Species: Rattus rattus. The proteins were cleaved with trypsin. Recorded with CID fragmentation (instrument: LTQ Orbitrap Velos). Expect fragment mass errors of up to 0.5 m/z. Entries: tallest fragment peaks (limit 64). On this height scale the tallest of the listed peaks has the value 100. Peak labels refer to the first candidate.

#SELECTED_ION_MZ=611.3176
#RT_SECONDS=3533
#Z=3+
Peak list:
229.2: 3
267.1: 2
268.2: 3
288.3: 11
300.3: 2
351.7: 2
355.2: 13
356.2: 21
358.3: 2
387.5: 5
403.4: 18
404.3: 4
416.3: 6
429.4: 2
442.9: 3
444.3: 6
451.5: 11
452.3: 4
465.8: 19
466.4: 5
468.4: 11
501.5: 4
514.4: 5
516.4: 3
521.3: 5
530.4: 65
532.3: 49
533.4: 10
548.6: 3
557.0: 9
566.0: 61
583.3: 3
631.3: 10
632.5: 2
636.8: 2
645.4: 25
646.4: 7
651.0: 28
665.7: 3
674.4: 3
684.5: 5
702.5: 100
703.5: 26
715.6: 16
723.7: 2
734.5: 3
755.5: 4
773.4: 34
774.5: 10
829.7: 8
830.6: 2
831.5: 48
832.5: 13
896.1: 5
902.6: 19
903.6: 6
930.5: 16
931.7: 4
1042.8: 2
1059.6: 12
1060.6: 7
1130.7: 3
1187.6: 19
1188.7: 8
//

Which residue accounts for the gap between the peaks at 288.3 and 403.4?
The gap is 115.1, which matches aspartate (D), residue mass 115.0.

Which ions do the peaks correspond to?
288.3,y2
403.4,y3
532.3,y4
645.4,y5
387.5,y7 2+
902.6,y8
501.5,y9 2+
468.4,b1
631.3,b2
831.5,b4
930.5,b5
1059.6,b6
530.4,b6 2+
1187.6,b8
651.0,b9 2+
715.6,b10 2+
829.7,b12 2+
514.4,y4-H2O
755.5,y7-H2O
521.3,b6-H2O 2+
557.0,b7-H2O 2+ or y10-H2O 2+
566.0,y10 2+ or b7 2+
702.5,y6 or b3
404.3,y3 M+1
533.4,y4 M+1
632.5,b2 M+1
646.4,y5 M+1
832.5,b4 M+1
903.6,y8 M+1
931.7,b5 M+1
1060.6,b6 M+1
1188.7,b8 M+1

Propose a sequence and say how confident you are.
(+304.21)-YYAEVEAGIEDLR [almost certain, 99%]

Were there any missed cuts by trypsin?
Missed sites: 0.